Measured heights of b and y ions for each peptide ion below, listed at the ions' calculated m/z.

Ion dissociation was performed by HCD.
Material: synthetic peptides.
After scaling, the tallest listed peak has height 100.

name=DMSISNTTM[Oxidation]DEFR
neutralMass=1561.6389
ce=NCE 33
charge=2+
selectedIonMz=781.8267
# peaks
1116.463 = 100 "y(9)+" / 247.075 = 62 "b(2)+" / 334.107 = 50 "b(3)+" / 1029.431 = 32 "y(8)+" / 175.119 = 26 "y(1)+" / 915.388 = 26 "y(7)+" / 451.230 = 24 "y(3)+" / 814.340 = 22 "y(6)+" /
322.187 = 21 "y(2)+" / 1316.579 = 13 "y(11)+" / 713.292 = 11 "y(5)+" / 1229.547 = 11 "y(10)+" / 566.257 = 10 "y(4)+"
$$$$

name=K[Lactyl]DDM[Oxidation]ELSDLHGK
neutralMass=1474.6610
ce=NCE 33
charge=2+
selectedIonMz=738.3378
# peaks
907.371 = 100 "b(7)+" / 707.255 = 86 "b(5)+" / 1022.398 = 80 "b(8)+" / 820.339 = 35 "b(6)+" / 316.150 = 15 "b(2)+" / 431.177 = 9 "b(3)+" / 147.113 = 8 "y(1)+"
$$$$

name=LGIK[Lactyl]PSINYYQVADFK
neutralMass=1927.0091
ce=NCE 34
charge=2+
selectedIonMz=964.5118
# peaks
1444.711 = 100 "y(12)+" / 294.181 = 19 "y(2)+" / 1147.542 = 19 "y(9)+" / 870.436 = 18 "y(7)+" / 484.313 = 18 "b(4)+" / 480.245 = 15 "y(4)+" / 284.197 = 13 "b(3)+" / 1347.658 = 10 "y(11)+" /
707.372 = 10 "y(6)+" / 1033.499 = 10 "y(8)+" / 579.314 = 10 "y(5)+" / 147.113 = 8 "y(1)+" / 409.208 = 7 "y(3)+" / 1260.626 = 7 "y(10)+" / 171.113 = 7 "b(2)+" / 722.859 = 6 "y(12)++" /
822.917 = 5 "y(13)++" / 1644.827 = 4 "y(13)+" / 1221.651 = 2 "b(10)+" / 668.398 = 1 "b(6)+" / 1058.588 = 1 "b(9)+" / 581.366 = 1 "b(5)+" / 781.482 = 1 "b(7)+"
$$$$

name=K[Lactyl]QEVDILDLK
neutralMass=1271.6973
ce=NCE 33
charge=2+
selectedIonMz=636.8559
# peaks
944.530 = 100 "y(8)+" / 329.182 = 73 "b(2)+" / 260.197 = 72 "y(2)+" / 147.113 = 61 "y(1)+" / 458.225 = 39 "b(3)+" / 488.308 = 38 "y(4)+" / 375.224 = 37 "y(3)+" / 815.487 = 29 "y(7)+" /
716.419 = 29 "y(6)+" / 601.392 = 27 "y(5)+" / 1072.589 = 24 "y(9)+" / 672.320 = 17 "b(5)+" / 557.293 = 12 "b(4)+" / 785.404 = 10 "b(6)+" / 1013.515 = 4 "b(8)+" / 507.261 = 3 "b(8)++"
$$$$

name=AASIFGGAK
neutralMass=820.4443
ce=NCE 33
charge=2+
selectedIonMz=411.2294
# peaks
479.261 = 100 "y(5)+" / 679.377 = 61 "y(7)+" / 332.193 = 49 "y(4)+" / 143.081 = 40 "b(2)+" / 592.345 = 19 "y(6)+" / 275.171 = 19 "y(3)+" / 147.113 = 14 "y(1)+" / 750.414 = 11 "y(8)+" /
218.150 = 11 "y(2)+" / 230.114 = 9 "b(3)+" / 240.134 = 2 "y(5)++" / 296.676 = 1 "y(6)++" / 340.192 = 1 "y(7)++"
$$$$